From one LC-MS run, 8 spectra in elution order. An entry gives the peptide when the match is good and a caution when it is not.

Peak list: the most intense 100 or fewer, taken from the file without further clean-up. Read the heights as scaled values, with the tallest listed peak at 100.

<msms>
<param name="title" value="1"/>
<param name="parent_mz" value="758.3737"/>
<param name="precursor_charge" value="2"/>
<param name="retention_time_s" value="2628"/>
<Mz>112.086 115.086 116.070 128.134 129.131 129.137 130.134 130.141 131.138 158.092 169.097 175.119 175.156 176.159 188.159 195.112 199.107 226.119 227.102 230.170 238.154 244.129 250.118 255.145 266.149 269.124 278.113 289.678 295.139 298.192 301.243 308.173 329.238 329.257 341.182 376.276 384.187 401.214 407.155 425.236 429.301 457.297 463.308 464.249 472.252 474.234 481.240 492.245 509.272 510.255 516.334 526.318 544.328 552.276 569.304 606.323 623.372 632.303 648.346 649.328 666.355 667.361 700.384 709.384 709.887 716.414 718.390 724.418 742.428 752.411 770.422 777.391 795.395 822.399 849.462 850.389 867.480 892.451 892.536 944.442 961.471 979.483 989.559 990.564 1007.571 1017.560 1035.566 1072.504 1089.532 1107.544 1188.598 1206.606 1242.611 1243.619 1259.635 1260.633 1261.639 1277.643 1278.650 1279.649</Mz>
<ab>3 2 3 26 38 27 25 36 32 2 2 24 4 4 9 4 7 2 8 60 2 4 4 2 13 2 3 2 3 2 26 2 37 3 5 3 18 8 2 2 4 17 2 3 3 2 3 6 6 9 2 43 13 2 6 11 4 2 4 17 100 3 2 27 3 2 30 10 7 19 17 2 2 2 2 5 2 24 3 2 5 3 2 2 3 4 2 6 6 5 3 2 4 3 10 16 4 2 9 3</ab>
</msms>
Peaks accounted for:
- y1, 175.119
- y3, 401.214
- y4, 472.252
- y5, 569.304
- y6, 666.355
- y7, 795.395
- y8, 892.451
- b1, 329.238
- b2, 457.297
- b5, 850.389
- y1-NH3, 158.092
- y3-NH3, 384.187
- y5-NH3, 552.276
- y6-H2O, 648.346
- y6-NH3, 649.328
- y7-H2O, 777.391
- y9-H3PO4, 961.471
- y9-H3PO4(2+), 481.240
- y10-H3PO4, 1089.532
- b3-H3PO4, 526.318
- b4-H3PO4, 623.372
- b5-H3PO4, 752.411
- b6-H3PO4, 849.462
- b8-H3PO4, 1017.560
- a1, 301.243
- a2, 429.301
- a5, 822.399
- precursor-H3PO4(2+), 709.384
- internal PA, 169.097
- internal PP, 195.112
- internal PE-CO, 199.107
- internal PE, 227.102
- internal PPA, 266.149
- internal PEPPA, 492.245
- immonium R-NH3, 112.086
- cleaved tag, 230.170
- reporter, 128.134
- reporter, 129.131
- reporter, 129.137
- reporter, 130.134
- reporter, 130.141
- reporter, 131.138
- y6 13C, 667.361
- precursor-H3PO4(2+) 13C, 709.887
Best match: [+229.1629]-VQS[+79.9663]PEPPAPER, very high, 99%
PTMs: a TMT 6/10/11-plex tag on the N-terminus and phosphorylation on S3
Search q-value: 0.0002
Source protein: Protein scribble homolog (SCRIB, Q14160)

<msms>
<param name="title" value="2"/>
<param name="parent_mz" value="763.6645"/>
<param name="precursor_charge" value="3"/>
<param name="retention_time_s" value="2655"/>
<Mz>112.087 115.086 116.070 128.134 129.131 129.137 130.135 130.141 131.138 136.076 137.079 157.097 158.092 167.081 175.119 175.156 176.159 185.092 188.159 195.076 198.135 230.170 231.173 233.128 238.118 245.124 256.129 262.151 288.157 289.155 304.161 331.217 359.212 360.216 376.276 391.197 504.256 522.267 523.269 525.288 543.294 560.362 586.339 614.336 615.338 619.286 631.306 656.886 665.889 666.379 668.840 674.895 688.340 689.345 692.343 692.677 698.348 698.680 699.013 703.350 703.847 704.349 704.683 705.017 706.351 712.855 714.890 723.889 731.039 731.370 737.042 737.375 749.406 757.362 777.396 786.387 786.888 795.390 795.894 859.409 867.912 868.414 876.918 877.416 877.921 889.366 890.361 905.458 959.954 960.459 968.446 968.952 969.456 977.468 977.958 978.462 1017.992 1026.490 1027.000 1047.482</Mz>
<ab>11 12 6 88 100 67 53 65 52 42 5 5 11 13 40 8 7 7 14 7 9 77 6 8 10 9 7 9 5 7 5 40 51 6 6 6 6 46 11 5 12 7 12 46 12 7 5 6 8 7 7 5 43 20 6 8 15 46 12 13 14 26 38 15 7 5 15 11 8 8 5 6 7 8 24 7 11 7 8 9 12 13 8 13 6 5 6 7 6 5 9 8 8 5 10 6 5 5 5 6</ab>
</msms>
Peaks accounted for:
- y1, 175.119
- y2, 262.151
- y4, 522.267
- b1, 359.212
- b3, 543.294
- b4, 614.336
- b5, 777.396
- b6, 905.458
- b10(2+), 668.840
- y1-NH3, 158.092
- y2-NH3, 245.124
- y4-H2O, 504.256
- y6-H3PO4, 688.340
- b3-H2O, 525.288
- b11-H3PO4(2+), 703.350
- a1, 331.217
- a4, 586.339
- a5, 749.406
- internal PSA-H2O, 238.118
- internal PSA, 256.129
- immonium R-NH3, 112.087
- immonium Y, 136.076
- cleaved tag, 230.170
- reporter, 128.134
- reporter, 129.131
- reporter, 129.137
- reporter, 130.135
- reporter, 130.141
- reporter, 131.138
- immonium Y 13C, 137.079
- cleaved tag 13C, 231.173
- b1 13C, 360.216
- y4 13C, 523.269
- b4 13C, 615.338
- y6-H3PO4 13C, 689.345
- b11-H3PO4(2+) 13C, 703.847
Best match: [+229.1629]-EPSAYQSSTRS[+79.9663]PS[+79.9663]PYSR, moderate, 80% or [+229.1629]-EPSAYQSST[+79.9663]RSPS[+79.9663]PYSR, very low, 5% or [+229.1629]-EPSAYQS[+79.9663]STRSPS[+79.9663]PYSR, very low, 5% or [+229.1629]-EPSAYQSS[+79.9663]TRSPS[+79.9663]PYSR, very low, 5%
Localization is not certain.
Source protein: Cyclin-dependent kinase 12 (CDK12, Q9NYV4)

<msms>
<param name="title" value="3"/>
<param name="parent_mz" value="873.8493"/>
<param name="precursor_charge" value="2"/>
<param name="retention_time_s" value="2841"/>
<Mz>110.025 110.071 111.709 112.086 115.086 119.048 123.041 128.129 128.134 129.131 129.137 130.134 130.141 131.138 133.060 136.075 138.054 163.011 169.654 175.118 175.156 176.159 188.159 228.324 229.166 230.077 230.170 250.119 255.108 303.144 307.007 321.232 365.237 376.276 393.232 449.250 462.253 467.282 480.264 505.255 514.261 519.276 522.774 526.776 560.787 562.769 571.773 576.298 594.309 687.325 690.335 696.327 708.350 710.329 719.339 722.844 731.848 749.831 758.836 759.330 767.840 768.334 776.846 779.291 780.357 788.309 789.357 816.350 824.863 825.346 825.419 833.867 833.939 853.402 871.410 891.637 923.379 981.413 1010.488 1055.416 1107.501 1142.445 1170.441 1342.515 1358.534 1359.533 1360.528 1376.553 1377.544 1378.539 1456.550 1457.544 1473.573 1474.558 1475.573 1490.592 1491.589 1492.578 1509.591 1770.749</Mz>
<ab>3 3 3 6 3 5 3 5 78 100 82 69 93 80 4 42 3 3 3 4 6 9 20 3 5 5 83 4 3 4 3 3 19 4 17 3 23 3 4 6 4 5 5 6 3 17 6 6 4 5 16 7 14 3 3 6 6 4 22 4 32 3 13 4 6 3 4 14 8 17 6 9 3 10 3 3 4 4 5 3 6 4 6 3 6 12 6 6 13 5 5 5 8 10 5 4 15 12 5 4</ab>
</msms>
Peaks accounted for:
- y1, 133.060
- b1, 393.232
- b5, 788.309
- b7, 1107.501
- y2-H2O, 230.077
- y6-NH3, 779.291
- y8-H2O, 1055.416
- y10-NH3, 1170.441
- b2-H3PO4, 462.253
- b3-H3PO4, 519.276
- b4-H3PO4, 576.298
- b5-H3PO4, 690.335
- b6-H3PO4, 853.402
- b7-H3PO4(2+), 505.255
- b8-H3PO4(2+), 562.769
- b11-H3PO4(2+), 758.836
- a1, 365.237
- precursor-H3PO4(2+), 824.863
- immonium R-NH3, 112.086
- immonium Y, 136.075
- cleaved tag, 230.170
- reporter, 128.129
- reporter, 128.134
- reporter, 129.131
- reporter, 129.137
- reporter, 130.134
- reporter, 130.141
- reporter, 131.138
Best match: [+229.1629]-YS[+79.9663]GGNYRDNYDN, very high, 98%
PTMs: a TMT 6/10/11-plex tag on the N-terminus and phosphorylation on S2
Source protein: RNA-binding protein 3 (RBM3, P98179)

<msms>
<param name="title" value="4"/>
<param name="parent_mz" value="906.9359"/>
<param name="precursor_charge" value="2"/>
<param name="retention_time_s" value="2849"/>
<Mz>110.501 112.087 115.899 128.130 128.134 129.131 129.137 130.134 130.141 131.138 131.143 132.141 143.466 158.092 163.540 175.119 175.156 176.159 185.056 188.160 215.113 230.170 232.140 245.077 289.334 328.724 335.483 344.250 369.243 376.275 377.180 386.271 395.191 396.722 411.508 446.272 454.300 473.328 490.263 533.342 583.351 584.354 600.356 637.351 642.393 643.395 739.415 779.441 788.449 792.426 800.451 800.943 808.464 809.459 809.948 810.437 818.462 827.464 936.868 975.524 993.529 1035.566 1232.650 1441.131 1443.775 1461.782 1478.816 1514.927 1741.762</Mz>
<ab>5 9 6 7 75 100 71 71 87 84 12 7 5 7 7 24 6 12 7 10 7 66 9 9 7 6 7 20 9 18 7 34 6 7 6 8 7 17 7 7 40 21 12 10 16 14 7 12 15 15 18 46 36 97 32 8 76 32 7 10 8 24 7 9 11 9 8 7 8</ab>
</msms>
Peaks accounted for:
- y1, 175.119
- y2, 232.140
- y4, 446.272
- y6, 642.393
- b1, 386.271
- y1-NH3, 158.092
- y2-NH3, 215.113
- y8-H3PO4, 808.464
- b3-H3PO4, 583.351
- immonium R-NH3, 112.087
- cleaved tag, 230.170
- reporter, 128.130
- reporter, 128.134
- reporter, 129.131
- reporter, 129.137
- reporter, 130.134
- reporter, 130.141
- reporter, 131.138
- reporter, 131.143
- reporter 13C, 132.141
- b3-H3PO4 13C, 584.354
Best match: [+229.1629]-RQS[+79.9663]PEPS[+79.9663]PVTLGR, very high, 98%
PTMs: a TMT 6/10/11-plex tag on the N-terminus, phosphorylation on S3 and phosphorylation on S7
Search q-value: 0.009
Source protein: Bromodomain adjacent to zinc finger domain protein 1A (BAZ1A, Q9NRL2)

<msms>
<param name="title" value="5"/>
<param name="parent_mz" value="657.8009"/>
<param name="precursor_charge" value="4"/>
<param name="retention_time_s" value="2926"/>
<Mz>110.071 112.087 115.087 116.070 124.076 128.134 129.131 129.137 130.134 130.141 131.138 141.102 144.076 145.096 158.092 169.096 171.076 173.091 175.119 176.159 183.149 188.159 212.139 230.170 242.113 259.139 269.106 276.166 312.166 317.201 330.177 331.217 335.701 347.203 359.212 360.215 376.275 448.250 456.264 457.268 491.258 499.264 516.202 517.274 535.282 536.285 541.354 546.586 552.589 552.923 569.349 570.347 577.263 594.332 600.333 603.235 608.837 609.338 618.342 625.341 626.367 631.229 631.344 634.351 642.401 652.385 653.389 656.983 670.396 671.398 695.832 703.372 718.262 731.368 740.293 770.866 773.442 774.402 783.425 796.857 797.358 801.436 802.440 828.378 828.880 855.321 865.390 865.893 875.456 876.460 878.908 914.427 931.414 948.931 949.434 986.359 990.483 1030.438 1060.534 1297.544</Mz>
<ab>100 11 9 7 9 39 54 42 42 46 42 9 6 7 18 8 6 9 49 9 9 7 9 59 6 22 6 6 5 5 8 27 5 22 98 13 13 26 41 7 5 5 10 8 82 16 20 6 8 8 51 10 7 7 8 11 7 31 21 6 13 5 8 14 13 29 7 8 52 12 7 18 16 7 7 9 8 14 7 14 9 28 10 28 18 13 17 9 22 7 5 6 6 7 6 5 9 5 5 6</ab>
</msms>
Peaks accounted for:
- y1, 175.119
- y2, 276.166
- y3, 347.203
- y4, 448.250
- y5, 535.282
- y6, 634.351
- b1, 359.212
- b2, 456.264
- b3, 569.349
- b4, 670.396
- b5, 801.436
- b11(2+), 770.866
- b12(2+), 828.378
- b12(3+), 552.589
- b13(2+), 878.908
- b14(2+), 914.427
- y1-NH3, 158.092
- y2-NH3, 259.139
- y3-NH3, 330.177
- y5-H2O, 517.274
- y7-H3PO4, 703.372
- y8-H3PO4, 774.402
- y9-H3PO4, 875.456
- y10-H3PO4, 990.483
- y13-H3PO4(2+), 695.832
- y15-H3PO4(2+), 796.857
- y16-H3PO4(2+), 865.390
- b4-H2O, 652.385
- b5-H2O, 783.425
- b15-H3PO4(2+), 948.931
- a1, 331.217
- a3, 541.354
- a4, 642.401
- a5, 773.442
- internal TA-CO, 145.096
- internal TA, 173.091
- internal MH, 269.106
- internal DRED, 516.202
- immonium H, 110.071
- immonium R-NH3, 112.087
- cleaved tag, 230.170
- reporter, 128.134
- reporter, 129.131
- reporter, 129.137
- reporter, 130.134
- reporter, 130.141
- reporter, 131.138
- b1 13C, 360.215
- b2 13C, 457.268
- y5 13C, 536.285
- b12(3+) 13C, 552.923
- b3 13C, 570.347
- b4-H2O 13C, 653.389
- b4 13C, 671.398
- y15-H3PO4(2+) 13C, 797.358
- b5 13C, 802.440
- b12(2+) 13C, 828.880
- y16-H3PO4(2+) 13C, 865.893
- y9-H3PO4 13C, 876.460
- b15-H3PO4(2+) 13C, 949.434
Best match: [+229.1629]-EPLTMHSDREDDTAS[+79.9663]VSTATR, very high, 98%
PTMs: a TMT 6/10/11-plex tag on the N-terminus and phosphorylation on S15
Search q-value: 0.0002
Source protein: Kin of IRRE-like protein 1 (KIRREL1, Q96J84)

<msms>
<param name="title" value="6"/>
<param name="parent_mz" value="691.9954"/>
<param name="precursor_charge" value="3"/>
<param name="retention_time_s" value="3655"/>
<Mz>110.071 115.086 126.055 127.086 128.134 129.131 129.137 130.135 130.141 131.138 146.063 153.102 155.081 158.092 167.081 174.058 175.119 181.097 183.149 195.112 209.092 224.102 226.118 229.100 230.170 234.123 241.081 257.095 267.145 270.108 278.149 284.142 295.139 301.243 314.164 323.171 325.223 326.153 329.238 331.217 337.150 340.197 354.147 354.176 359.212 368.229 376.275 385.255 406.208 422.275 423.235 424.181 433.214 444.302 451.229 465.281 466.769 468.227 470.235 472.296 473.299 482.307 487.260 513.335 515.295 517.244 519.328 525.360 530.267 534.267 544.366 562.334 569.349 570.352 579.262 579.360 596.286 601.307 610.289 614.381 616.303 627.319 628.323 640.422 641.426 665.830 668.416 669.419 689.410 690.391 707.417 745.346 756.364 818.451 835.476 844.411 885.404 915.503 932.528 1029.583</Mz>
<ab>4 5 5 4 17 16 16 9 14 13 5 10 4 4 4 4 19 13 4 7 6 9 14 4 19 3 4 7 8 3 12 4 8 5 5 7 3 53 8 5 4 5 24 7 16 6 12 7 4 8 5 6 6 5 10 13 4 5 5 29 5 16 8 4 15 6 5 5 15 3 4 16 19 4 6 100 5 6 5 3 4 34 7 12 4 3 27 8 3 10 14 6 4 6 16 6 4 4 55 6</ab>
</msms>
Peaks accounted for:
- y1, 175.119
- y5, 433.214
- y6, 530.267
- y7, 627.319
- y7(2+), 314.164
- y8, 756.364
- y9, 885.404
- b1, 359.212
- b2, 472.296
- b3, 569.349
- b4, 668.416
- y1-NH3, 158.092
- y7-NH3, 610.289
- a1, 331.217
- a2, 444.302
- a4, 640.422
- cleaved tag, 230.170
- reporter, 128.134
- reporter, 129.131
- reporter, 129.137
- reporter, 130.135
- reporter, 130.141
- reporter, 131.138
- b2 13C, 473.299
- b3 13C, 570.352
- y7 13C, 628.323
- a4 13C, 641.426
- b4 13C, 669.419
Best match: [+229.1629]-ELPVPGS[+79.9663]AEEEPPSGGGR, very high, 99%
PTMs: a TMT 6/10/11-plex tag on the N-terminus and phosphorylation on S7
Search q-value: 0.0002
Source protein: Intron Large complex component GCFC2 (GCFC2, P16383)

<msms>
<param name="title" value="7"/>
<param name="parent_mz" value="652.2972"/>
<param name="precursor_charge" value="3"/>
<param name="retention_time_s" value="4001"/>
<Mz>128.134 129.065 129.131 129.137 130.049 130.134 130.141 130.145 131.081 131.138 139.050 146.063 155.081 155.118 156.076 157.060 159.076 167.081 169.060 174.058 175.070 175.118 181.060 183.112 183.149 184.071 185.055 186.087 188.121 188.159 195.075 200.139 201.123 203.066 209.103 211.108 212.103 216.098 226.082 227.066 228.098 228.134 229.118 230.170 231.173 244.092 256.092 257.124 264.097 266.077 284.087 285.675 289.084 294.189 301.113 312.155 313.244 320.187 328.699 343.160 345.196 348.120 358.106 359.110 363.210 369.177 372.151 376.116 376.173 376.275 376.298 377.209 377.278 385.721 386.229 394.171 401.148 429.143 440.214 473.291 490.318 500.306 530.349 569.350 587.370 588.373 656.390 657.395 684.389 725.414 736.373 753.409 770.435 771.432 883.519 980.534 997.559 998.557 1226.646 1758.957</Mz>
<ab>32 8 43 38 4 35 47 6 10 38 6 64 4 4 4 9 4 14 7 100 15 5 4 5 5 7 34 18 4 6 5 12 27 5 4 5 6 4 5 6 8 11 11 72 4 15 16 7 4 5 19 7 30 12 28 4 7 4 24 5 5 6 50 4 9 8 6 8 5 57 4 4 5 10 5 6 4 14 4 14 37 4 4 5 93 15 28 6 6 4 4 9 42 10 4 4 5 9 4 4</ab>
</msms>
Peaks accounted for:
- y1, 376.275
- y2, 490.318
- y3, 587.370
- y3(2+), 294.189
- b1, 174.058
- b2, 289.084
- b3, 376.116
- y2-NH3, 473.291
- y3-NH3(2+), 285.675
- y4-H3PO4, 656.390
- y4-H3PO4(2+), 328.699
- y4-NH3(2+), 369.177
- y5-H3PO4, 770.435
- y5-H3PO4(2+), 385.721
- y6-H3PO4, 883.519
- y7-H3PO4, 997.559
- b3-H2O, 358.106
- b4-H2O, 429.143
- a1, 146.063
- a3, 348.120
- internal AG, 129.065
- internal SA-CO, 131.081
- internal SA, 159.076
- internal DS-CO, 175.070
- internal DS-H2O, 185.055
- internal GQ, 186.087
- internal IN-CO, 200.139
- internal DI-CO, 201.123
- internal DS, 203.066
- internal PN, 212.103
- internal SAG, 216.098
- internal IN, 228.134
- internal DI, 229.118
- internal QD, 244.092
- internal AGQ, 257.124
- internal GQD, 301.113
- internal DIN, 343.160
- internal AGQD, 372.151
- cleaved tag, 230.170
- reporter, 128.134
- reporter, 129.131
- reporter, 129.137
- reporter, 130.134
- reporter, 130.141
- reporter, 130.145
- reporter, 131.138
- cleaved tag 13C, 231.173
- b3-H2O 13C, 359.110
- y1 13C, 377.278
- y3 13C, 588.373
- y4-H3PO4 13C, 657.395
- y5-H3PO4 13C, 771.432
Best match: [+42.0106]-MDSAGQDINLNS[+79.9663]PNK[+229.1629], very high, 99%
PTMs: acetylation on the N-terminus, phosphorylation on S12 and a TMT 6/10/11-plex tag on K15
Source protein: Tumor protein D54 (TPD52L2, O43399)

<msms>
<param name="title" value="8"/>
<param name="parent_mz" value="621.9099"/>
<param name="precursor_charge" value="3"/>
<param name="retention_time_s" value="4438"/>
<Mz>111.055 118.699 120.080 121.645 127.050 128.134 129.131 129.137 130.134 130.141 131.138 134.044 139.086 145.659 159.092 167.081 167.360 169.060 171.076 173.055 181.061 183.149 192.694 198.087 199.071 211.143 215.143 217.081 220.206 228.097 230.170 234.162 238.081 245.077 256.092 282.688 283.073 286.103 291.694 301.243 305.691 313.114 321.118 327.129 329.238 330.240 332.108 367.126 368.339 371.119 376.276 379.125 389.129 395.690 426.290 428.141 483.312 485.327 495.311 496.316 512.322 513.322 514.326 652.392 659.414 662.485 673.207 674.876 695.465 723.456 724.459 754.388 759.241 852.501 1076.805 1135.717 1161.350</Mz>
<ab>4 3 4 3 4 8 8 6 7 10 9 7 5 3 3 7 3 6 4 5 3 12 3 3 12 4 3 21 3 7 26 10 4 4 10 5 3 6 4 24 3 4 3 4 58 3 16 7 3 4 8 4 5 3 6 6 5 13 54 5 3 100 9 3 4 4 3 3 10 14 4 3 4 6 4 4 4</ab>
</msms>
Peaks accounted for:
- y1, 134.044
- b1, 329.238
- b2, 426.290
- b3, 513.322
- b5, 723.456
- b6, 852.501
- y2-H3PO4, 217.081
- y3-H3PO4, 332.108
- y4-H3PO4, 389.129
- b3-H2O, 495.311
- a1, 301.243
- a3, 485.327
- a5, 695.465
- internal GD, 173.055
- internal PL-CO, 183.149
- internal PL, 211.143
- cleaved tag, 230.170
- reporter, 128.134
- reporter, 129.131
- reporter, 129.137
- reporter, 130.134
- reporter, 130.141
- reporter, 131.138
- b1 13C, 330.240
- b3-H2O 13C, 496.316
- b3 13C, 514.326
- b5 13C, 724.459
Best match: [+229.1629]-VPSPLEGS[+79.9663]EGDGDT[+79.9663]D, very high, 99%
PTMs: a TMT 6/10/11-plex tag on the N-terminus, phosphorylation on S8 and phosphorylation on T14
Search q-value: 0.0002
Source protein: Pseudouridylate synthase 1 homolog (PUS1, Q9Y606)

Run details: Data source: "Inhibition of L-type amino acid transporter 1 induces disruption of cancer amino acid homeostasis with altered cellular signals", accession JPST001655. Sampled organism(s): Homo sapiens. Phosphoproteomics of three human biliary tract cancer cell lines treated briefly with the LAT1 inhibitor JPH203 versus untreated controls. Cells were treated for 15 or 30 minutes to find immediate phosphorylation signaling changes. Recorded for this sample: material: biliary tract cancer cells; strain: KKU-100; time: 30 min; extract: Fe(III)-IMAC phosphopeptide enrichment. Protease used: trypsin. Which instrument? Q Exactive.